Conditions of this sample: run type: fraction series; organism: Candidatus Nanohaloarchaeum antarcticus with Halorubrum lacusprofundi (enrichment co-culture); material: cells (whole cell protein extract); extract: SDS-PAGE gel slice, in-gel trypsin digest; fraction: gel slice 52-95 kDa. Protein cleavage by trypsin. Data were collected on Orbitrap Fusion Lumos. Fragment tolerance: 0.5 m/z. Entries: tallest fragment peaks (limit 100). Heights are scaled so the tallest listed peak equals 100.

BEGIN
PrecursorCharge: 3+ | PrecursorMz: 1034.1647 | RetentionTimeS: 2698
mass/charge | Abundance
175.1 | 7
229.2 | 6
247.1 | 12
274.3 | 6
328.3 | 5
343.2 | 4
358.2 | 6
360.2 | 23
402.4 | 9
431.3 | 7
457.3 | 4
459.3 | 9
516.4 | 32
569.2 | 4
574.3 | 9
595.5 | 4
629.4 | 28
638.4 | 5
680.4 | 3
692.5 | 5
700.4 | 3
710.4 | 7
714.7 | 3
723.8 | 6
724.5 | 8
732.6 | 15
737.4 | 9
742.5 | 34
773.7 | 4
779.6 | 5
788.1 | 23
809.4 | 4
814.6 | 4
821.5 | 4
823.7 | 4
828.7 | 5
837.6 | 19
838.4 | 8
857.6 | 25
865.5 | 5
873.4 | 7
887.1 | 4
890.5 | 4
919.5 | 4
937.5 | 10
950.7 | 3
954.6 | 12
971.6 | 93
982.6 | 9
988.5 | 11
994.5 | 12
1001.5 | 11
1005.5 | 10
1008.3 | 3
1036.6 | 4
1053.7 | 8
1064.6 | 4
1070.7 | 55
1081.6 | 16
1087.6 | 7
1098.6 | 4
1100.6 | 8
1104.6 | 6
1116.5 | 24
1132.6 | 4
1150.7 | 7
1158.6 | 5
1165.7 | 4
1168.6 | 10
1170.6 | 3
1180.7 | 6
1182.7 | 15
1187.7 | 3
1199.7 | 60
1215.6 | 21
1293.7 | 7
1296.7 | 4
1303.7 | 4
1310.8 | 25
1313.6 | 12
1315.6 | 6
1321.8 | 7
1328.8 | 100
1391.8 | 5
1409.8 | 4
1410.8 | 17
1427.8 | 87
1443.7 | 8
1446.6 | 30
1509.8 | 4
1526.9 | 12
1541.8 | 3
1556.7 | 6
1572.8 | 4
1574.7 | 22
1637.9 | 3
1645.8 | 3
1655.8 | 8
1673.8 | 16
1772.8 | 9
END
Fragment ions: 175.1 (y1); 247.1 (b2); 274.3 (y2); 360.2 (b3); 402.4 (y3); 431.3 (a4); 459.3 (b4); 516.4 (y4); 574.3 (b5); 629.4 (y5); 724.5 (y6-H2O); 737.4 (b6); 742.5 (y6); 788.1 (b13++); 837.6 (b14++); 857.6 (y7); 865.5 (b7); 887.1 (b15++); 954.6 (y8-NH3); 971.6 (y8); 994.5 (b8); 1070.7 (y9); 1081.6 (b9); 1168.6 (b10); 1182.7 (y20++); 1199.7 (y10); 1310.8 (y11-H2O); 1313.6 (b11-H2O); 1321.8 (y22++); 1328.8 (y11); 1409.8 (y12-H2O); 1410.8 (y12-NH3); 1427.8 (y12); 1446.6 (b12); 1509.8 (y13-NH3); 1526.9 (y13); 1556.7 (b13-H2O); 1574.7 (b13); 1637.9 (y14-NH3); 1655.8 (b14-H2O); 1673.8 (b14); 1772.8 (b15)
Sequences that fit:
1) MDLVDYKESSYDQVVEEVNDLLNQVR (confidence 0.99)
Mods: none
Formula: C133H210N34O49S
Calculated mass: 3099.4707 Da
Cleavages seen: 23 of 25
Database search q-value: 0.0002
Precursor neutral mass: 3099.472 Da
Order not fixed by the main ion series: M1-D2, Y11-D12